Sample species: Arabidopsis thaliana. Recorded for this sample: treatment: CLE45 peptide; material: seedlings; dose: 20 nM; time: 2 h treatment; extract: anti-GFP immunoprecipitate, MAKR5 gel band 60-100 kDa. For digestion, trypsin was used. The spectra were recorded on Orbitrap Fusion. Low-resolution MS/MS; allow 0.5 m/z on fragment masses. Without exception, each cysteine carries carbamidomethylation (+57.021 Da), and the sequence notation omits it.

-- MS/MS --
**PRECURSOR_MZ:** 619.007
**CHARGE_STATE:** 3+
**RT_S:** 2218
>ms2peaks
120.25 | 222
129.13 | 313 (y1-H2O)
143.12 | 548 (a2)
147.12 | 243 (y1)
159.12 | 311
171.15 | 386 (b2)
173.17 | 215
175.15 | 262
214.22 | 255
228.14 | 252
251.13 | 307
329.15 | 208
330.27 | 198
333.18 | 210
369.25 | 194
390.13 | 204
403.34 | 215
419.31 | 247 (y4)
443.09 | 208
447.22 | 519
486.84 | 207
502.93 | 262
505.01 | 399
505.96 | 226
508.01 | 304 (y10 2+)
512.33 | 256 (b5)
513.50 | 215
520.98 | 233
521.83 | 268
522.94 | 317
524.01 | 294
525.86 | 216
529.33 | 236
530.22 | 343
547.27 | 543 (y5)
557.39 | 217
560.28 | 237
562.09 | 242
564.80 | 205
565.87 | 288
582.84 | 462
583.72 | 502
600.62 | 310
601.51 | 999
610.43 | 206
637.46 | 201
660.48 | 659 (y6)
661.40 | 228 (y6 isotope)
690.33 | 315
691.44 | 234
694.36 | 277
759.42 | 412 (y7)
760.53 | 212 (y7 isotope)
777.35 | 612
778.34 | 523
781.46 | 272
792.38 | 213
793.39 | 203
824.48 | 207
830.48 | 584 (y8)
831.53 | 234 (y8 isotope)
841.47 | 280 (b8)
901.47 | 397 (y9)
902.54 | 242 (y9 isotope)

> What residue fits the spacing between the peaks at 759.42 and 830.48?
The gap equals 71.06 and corresponds to alanine (A), which has a residue mass of 71.04.

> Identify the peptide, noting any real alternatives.
#1 AVINNNSQLAAVLQNSAK - confident, 99%

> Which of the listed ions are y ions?
y1, y4, y5, y6, y7, y8, y9 and y10.

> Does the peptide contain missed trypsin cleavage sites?
No.

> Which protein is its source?
La-related protein 6B (LARP6B, O80567), residues 241 to 258 (not unique: other genes encoding it, 2).

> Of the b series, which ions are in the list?
b2, b5 and b8.